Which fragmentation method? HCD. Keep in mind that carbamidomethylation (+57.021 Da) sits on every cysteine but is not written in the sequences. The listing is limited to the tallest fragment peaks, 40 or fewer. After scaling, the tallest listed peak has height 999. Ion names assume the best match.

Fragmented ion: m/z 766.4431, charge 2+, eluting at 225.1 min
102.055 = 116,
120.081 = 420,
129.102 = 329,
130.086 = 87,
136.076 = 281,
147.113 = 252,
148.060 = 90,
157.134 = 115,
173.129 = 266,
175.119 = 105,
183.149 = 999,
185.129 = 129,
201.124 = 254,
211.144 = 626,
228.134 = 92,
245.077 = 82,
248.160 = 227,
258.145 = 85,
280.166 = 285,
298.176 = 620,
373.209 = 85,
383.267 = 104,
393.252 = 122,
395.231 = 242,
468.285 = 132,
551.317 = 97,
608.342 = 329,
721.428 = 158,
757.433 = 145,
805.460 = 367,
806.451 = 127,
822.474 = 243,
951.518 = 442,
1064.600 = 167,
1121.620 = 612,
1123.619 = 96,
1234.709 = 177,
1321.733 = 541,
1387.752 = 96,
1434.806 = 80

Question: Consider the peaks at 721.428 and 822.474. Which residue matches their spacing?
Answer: The observed gap, 101.046, agrees with the residue mass of threonine (T), 101.048.

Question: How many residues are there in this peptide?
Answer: Its length is 15 residues.

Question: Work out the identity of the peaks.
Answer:
a2: 183.149
b2: 211.144
b3: 298.176
y11: 1121.620
y13: 1321.733
y9: 951.518
imm(F): 120.081
y1-18: 129.102
y6: 608.342
b3-18: 280.166
internal-LS-28: 173.129
internal-LS: 201.124
y1: 147.113
y8: 822.474
y3: 395.231
y2: 248.160
y12: 1234.709
y10: 1064.600
y7: 721.428
parent-18^2: 757.433
b5: 468.285
b4-18: 393.252
imm(E): 102.055
y5: 551.317
internal-LGG: 228.134
y1-17: 130.086
internal-SLG: 258.145
y14: 1434.806

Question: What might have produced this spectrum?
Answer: PLSLGIETLGGVFTK
Match confidence: 99%

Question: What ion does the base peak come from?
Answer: The ion a2 accounts for m/z 183.149: the first 2 residues (PL), charge 1+, minus CO.

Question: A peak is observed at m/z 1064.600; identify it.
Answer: The peak at m/z 1064.600 comes from y10, that is, the last 10 residues (IETLGGVFTK), charge 1+.

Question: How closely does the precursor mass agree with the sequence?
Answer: The theoretical m/z is 766.4401, which gives an error of +3.9 ppm.

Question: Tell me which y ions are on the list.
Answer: y1, y2, y3, y5, y6, y7, y8, y9, y10, y11, y12, y13 and y14.